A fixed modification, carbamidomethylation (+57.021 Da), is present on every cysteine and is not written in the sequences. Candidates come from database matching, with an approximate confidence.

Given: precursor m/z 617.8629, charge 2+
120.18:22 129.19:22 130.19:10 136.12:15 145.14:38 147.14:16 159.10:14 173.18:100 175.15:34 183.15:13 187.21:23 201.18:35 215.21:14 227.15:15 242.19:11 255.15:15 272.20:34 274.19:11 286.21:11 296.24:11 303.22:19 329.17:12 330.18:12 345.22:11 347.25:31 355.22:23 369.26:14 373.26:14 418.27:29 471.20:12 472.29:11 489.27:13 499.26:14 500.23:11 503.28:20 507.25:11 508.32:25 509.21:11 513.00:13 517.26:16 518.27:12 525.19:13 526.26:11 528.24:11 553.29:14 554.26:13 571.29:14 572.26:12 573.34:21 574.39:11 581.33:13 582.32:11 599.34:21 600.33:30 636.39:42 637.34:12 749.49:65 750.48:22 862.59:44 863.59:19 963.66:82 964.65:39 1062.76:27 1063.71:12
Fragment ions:
| m/z | ion |
|---|---|
| 136.12 | immonium Y |
| 145.14 | a2 |
| 173.18 | b2 |
| 175.15 | y1 |
| 272.20 | b3 |
| 274.19 | y2 |
| 345.22 | y3 or a4 |
| 355.22 | b4-H2O |
| 373.26 | b4 |
| 508.32 | y4 |
| 509.21 | y4 M+1 |
| 581.33 | b6-H2O |
| 599.34 | b6 |
| 636.39 | y5 |
| 637.34 | y5 M+1 |
| 749.49 | y6 |
| 750.48 | y6 M+1 |
| 862.59 | y7 |
| 863.59 | y7 M+1 |
| 963.66 | y8 |
| 964.65 | y8 M+1 |
| 1062.76 | y9 |
| 1063.71 | y9 M+1 |
First choice: TAVTLLQYAVR
Assignment confidence: very high
Modifications: none | Chemical formula: C56H95N15O16 | Monoisotopic mass: 1233.7081 Da | Share of listed intensity explained: 53% | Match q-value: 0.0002 | Species: Trypanosoma brucei

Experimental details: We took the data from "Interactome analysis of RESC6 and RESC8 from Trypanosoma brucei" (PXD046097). The sample was taken from Trypanosoma brucei. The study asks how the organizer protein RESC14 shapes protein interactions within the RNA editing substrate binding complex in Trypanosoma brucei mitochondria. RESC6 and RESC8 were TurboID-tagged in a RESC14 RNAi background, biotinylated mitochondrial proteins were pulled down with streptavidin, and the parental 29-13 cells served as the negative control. Sample conditions: strain: procyclic form 29-13; material: mitochondrial extract; extract: streptavidin pulldown of biotinylated proteins; genotype: RESC8-TurboID, RESC14 RNAi. Protease: trypsin. Instrument used: Orbitrap Fusion Lumos. Fragmentation used: HCD. Fragment masses are of low resolution, good to about 0.5 m/z.